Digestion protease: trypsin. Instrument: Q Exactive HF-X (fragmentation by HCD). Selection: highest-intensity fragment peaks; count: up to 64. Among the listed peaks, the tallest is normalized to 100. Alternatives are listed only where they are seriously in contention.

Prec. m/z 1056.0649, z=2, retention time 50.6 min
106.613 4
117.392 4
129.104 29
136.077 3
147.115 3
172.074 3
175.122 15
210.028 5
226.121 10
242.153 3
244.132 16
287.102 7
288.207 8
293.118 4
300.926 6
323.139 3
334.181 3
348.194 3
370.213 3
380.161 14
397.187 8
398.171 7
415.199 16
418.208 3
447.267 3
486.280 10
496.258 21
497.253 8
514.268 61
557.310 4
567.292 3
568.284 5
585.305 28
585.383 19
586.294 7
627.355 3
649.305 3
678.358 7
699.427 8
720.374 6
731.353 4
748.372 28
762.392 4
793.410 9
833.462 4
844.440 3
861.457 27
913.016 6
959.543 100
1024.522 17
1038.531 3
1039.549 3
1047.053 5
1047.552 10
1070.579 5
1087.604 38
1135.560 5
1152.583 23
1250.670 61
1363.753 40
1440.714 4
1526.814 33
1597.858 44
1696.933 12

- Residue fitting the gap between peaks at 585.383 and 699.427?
  Gap of 114.044 observed, consistent with residue mass 114.043 for asparagine (N).

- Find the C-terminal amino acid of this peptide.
  It is arginine (R).

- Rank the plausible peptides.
  GNDKVAYLYQPYNPSILR (prob. 0.99)

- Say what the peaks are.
  136.077 = immonium Y | 172.074 = b2 | 175.122 = y1 | 226.121 = internal-QP | 244.132 = internal-DK | 287.102 = b3 | 288.207 = y2 | 334.181 = internal-VAY | 348.194 = internal-AYL | 397.187 = b4-H2O | 398.171 = b4-NH3 | 415.199 = b4 | 447.267 = internal-VAYL | 496.258 = b5-H2O | 514.268 = b5 | 557.310 = a6 | 567.292 = b6-H2O | 568.284 = b10-NH3(2+) | 585.305 = b6 | 585.383 = y5 | 699.427 = y6 | 720.374 = a7 | 748.372 = b7 | 833.462 = a8 | 861.457 = b8 | 913.016 = y15(2+) | 959.543 = y8 | 1024.522 = b9 | 1047.053 = p-H2O(2+) | 1047.552 = p-NH3(2+) | 1070.579 = y9-NH3 | 1087.604 = y9 | 1135.560 = b10-NH3 | 1152.583 = b10 | 1250.670 = y10 | 1363.753 = y11 | 1526.814 = y12 | 1597.858 = y13 | 1696.933 = y14